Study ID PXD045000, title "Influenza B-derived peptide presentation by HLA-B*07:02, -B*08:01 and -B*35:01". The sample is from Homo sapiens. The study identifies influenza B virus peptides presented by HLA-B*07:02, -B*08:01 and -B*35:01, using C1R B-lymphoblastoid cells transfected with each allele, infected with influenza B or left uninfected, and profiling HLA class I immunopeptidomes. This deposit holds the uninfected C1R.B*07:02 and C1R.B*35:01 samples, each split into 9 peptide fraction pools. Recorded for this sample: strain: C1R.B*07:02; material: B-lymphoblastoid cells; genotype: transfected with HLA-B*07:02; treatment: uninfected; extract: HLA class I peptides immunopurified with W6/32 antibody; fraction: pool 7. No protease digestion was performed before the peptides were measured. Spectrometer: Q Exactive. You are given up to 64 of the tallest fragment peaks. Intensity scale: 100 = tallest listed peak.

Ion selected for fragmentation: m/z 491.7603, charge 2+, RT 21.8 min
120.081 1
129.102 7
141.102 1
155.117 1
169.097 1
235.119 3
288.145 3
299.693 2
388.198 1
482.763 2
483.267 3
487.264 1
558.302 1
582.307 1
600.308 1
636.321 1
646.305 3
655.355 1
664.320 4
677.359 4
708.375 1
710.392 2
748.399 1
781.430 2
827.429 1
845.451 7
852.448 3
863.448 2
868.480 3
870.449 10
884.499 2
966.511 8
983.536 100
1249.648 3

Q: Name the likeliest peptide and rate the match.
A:
1. HPAPNFKAT - 99%

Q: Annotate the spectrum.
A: 677.359 y(6) | 748.399 y(7) | 845.451 y(8) | 235.119 b(2) | 664.320 b(6) | 863.448 b(8) | 288.145 b(3)-H2O | 646.305 b(6)-H2O | 388.198 b(7)-NH3²⁺ | 636.321 a(6) | 120.081 imm. F

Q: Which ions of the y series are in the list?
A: y6, y7 and y8.

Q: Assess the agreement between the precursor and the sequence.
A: The m/z calculates to 491.7589, so the error is +2.9 ppm.

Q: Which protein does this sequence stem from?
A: Peroxiredoxin-1 (PRDX1, Q06830), residues 10 to 18.